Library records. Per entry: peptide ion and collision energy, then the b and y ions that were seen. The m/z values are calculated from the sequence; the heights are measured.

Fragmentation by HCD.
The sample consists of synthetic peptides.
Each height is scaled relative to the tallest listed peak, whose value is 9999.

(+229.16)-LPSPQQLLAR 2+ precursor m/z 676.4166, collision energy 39
1177.7142,"300" b9
1106.6771,"200" b8
1009.5789,"9999" y9
993.5930,"500" b7
912.5261,"400" y8
880.5090,"700" b6
825.4941,"1100" y7
752.4504,"600" b5
728.4413,"200" y6
600.3828,"300" y5
527.3391,"1400" b3
505.2931,"200" y9++
472.3242,"200" y4
440.3070,"200" b2
413.2507,"600" y7++
359.2401,"300" y3
343.2543,"7402" b1
246.1561,"300" y2
175.1190,"1600" y1

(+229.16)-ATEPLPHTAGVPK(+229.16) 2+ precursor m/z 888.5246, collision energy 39
1303.7208,"300" b11
1245.7517,"300" y10
1204.6523,"400" b10
1147.6309,"200" b9
1076.5938,"200" b8
1035.6149,"1100" y8
975.5461,"500" b7
938.5621,"300" y7
838.4872,"100" b6
801.5032,"1100" y6
741.4344,"3501" b5
700.4555,"1000" y5
628.3503,"1999" b4
623.3795,"100" y10++
602.8298,"500" b10++
574.3191,"100" b9++
572.3969,"300" y3
538.8005,"200" b8++
531.2976,"3401" b3
518.3110,"300" y8++
488.2767,"300" b7++
473.3285,"9999" y2
469.7847,"100" y7++
402.2550,"1500" b2
376.2757,"1100" y1
301.2073,"1500" b1

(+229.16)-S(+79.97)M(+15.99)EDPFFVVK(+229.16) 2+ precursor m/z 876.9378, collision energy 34
1209.6716,"400" y8
1080.6292,"800" y7
1032.3947,"300" b6
965.6022,"9999" y6
788.2735,"2400" b4
721.4810,"1600" y4
673.2466,"500" b3
574.4125,"2099" y3
475.3441,"3501" y2
397.1686,"1300" b1
376.2757,"6699" y1

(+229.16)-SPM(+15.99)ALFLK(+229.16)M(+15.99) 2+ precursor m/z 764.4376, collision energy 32
1211.6730,"1300" y8
1005.5640,"1000" b7
967.5848,"800" y6
896.5477,"800" y5
892.4800,"1200" b6
783.4636,"1800" y4
745.4116,"1300" b5
681.9146,"3601" b8++
632.3275,"700" b4
606.3401,"1200" y8++
561.2904,"600" b3
523.3112,"1500" y2
414.2550,"100" b2
317.2022,"9999" b1
166.0532,"100" y1

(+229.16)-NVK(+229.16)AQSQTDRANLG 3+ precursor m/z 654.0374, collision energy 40
1160.5654,"3300" y11
1089.5283,"1600" y10
961.4697,"4399" y9
874.4377,"1200" y8
808.9495,"2300" y13++
759.4153,"2099" y12++
746.3792,"1600" y7
715.9038,"7001" b9++
658.3903,"2300" b8++
645.3315,"900" y6
607.8665,"2500" b7++
543.8372,"2300" b6++
530.3045,"9999" y5
500.3212,"7099" b5++
443.2816,"4099" b2
436.2919,"4699" b4++
400.7733,"5297" b3++
344.2131,"7402" b1
189.1234,"1200" y2

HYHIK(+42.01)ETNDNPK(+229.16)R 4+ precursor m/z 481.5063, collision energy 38
743.4148,"2099" y10++
686.8727,"9901" y9++
601.8200,"9999" y8++
551.2725,"1700" b4
541.6319,"900" y11+++
537.2987,"6298" y7++
495.9456,"700" y10+++
486.7748,"1800" y6++
438.1884,"4499" b3
429.7534,"1300" y5++
425.7140,"1100" b6++
372.2399,"8798" y4++
361.1927,"2300" b5++
315.2184,"700" y3++
301.1295,"6699" b2
219.5979,"1100" b3++
175.1190,"3100" y1

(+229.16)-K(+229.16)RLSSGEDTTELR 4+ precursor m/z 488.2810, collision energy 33
831.9568,"300" b11++
767.4355,"400" b10++
734.3679,"900" y6
716.9116,"800" b9++
666.3878,"3601" b8++
619.3409,"2199" y5
608.8743,"1200" b7++
592.6683,"200" b12+++
554.9736,"1600" b11+++
544.3530,"500" b6++
518.2933,"4099" y4
515.8423,"100" b5++
511.9594,"700" b10+++
478.2769,"2199" b9+++
444.5943,"9999" b8+++
417.2456,"2700" y3
406.2520,"2300" b7+++
363.2378,"300" b6+++
344.2306,"200" b5+++
315.2199,"200" b4+++
310.1741,"200" y5++
288.2030,"6201" y2
259.6503,"400" y4++
248.5146,"200" b2+++
175.1190,"1500" y1

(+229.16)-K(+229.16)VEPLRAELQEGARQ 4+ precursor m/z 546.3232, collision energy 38
1001.5010,"1500" y9
930.4639,"600" y8
905.0353,"1300" b12++
815.5391,"600" b3
812.0034,"500" b10++
801.4213,"2700" y7
798.4286,"1600" y14++
748.8944,"1100" y13++
747.9741,"500" b9++
691.4320,"1000" b8++
688.3373,"3798" y6
684.3731,"7402" y12++
627.3717,"5297" b13+++
626.9107,"300" b7++
603.6927,"7299" b12+++
584.6855,"4099" b11+++
579.3047,"400" y10++
560.2787,"5297" y5
541.6713,"3899" b10+++
513.3416,"3000" b5++
498.9851,"1500" b9+++
461.2904,"4499" b8+++
456.7996,"1999" b4++
431.2361,"6401" y4
408.2732,"9999" b3++
394.5972,"2900" b6+++
374.2146,"500" y3
343.7519,"1899" b2++
303.1775,"1500" y2
294.2177,"2800" b1++
147.0764,"2800" y1

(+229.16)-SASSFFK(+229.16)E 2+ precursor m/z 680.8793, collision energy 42
1044.5563,"2800" y7
973.5192,"2099" y6
886.4872,"3501" y5
856.4402,"5200" b6
799.4551,"2700" y4
709.3718,"8500" b5
652.3867,"6498" y3
607.3527,"1300" b7++
562.3034,"9999" b4
505.3183,"7099" y2
475.2714,"8398" b3
388.2393,"6201" b2
317.2022,"9901" b1